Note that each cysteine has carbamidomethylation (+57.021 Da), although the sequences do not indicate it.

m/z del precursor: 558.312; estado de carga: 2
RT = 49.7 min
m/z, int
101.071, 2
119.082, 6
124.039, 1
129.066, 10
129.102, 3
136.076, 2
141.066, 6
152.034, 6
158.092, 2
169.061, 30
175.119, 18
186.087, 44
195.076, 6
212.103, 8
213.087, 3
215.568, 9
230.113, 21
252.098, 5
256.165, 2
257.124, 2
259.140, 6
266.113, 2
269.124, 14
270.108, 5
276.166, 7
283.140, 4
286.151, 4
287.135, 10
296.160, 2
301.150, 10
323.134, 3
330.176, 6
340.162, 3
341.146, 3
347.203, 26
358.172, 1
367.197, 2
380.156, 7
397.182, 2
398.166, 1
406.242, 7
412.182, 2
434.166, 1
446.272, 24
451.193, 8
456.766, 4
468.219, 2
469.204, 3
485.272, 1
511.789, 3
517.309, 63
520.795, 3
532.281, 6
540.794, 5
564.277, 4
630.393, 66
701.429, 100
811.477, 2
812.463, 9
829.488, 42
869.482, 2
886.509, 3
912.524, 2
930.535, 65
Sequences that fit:
1) GQTQALAVATR (0.99)
Modified residues: none | Molecular formula: C46H82N16O16 | Calculated mass: 1114.6095 Da | Intensity explained: 84% | Bond coverage: 9 of 10 | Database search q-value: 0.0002 | Protein match: Polyribonucleotide nucleotidyltransferase (NAMH_0858, B9L9F3)
Annotation:
* 701.43 = y7
* 630.39 = y6
* 930.54 = y9
* 517.31 = y5
* 186.09 = b2
* 829.49 = y8
* 169.06 = b2-NH3
* 347.20 = y3
* 446.27 = y4
* 230.11 = QT internal
* 175.12 = y1
* 269.12 = b3-H2O
* 301.15 = TQA internal
* 287.14 = b3
* 812.46 = y8-NH3
* 212.10 = QT-H2O internal
* 406.24 = y8-H2O^2
* 276.17 = y2
* 330.18 = y3-NH3
* 259.14 = a3
* 270.11 = b3-NH3
* 283.14 = TQA-H2O internal
* 456.77 = y9-H2O^2
* 340.16 = QTQ-H2O internal
* 520.80 = y10-H2O^2
* 469.20 = b5-NH3
* 397.18 = b4-H2O
* 468.22 = b5-H2O
* 811.48 = y8-H2O
* 158.09 = a2
* 101.07 = Q immonium
* 912.52 = y9-H2O
* 256.17 = ALA internal
* 358.17 = QTQ internal
* 398.17 = b4-NH3

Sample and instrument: This sample is of Nautilia sp. PV-1 origin. Recorded for this sample: strain: PV-1; material: cells; genome: NZ_CP026530. Enzyme used for proteolysis: trypsin. Spectra were acquired on Q Exactive HF.